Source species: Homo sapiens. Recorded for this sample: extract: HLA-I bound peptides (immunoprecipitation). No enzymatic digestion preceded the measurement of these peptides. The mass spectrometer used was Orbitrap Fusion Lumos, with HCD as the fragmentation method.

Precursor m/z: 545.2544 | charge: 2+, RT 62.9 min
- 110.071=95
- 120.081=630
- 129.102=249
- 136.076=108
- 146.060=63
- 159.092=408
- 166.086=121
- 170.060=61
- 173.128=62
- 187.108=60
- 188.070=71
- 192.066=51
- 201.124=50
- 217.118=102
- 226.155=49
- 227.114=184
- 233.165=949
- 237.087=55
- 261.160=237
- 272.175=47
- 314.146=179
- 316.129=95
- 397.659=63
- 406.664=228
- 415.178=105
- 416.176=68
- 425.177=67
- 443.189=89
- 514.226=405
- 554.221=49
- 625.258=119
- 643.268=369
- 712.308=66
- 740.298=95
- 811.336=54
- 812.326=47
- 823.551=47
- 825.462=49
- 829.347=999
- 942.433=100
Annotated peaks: 227.114 = y2 +HA, 314.146 = y3 +S, 443.189 = y4 +E, 514.226 = y5 +A, 643.268 = y6 +E, 829.347 = y7 +W, 415.178 = y7^2, 942.433 = y8 +L, 261.160 = b2 +FL, 425.177 = y4-H2O, 625.258 = y6-H2O, 811.336 = y7-H2O, 233.165 = a2, 316.129 = internal WE, 110.071 = immonium H, 120.081 = immonium F, 159.092 = immonium W
Possible sequences:
1. FLWEAESHA, 99%
Monoisotopic mass: 1088.4927 Da
Intensity explained: 73%
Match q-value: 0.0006
Protein: Steryl-sulfatase (STS, P08842)
Protein positions: 15-23
Organism: Homo sapiens
Measured neutral mass: 1088.494 Da
Order not fixed by the main ion series: H8-A9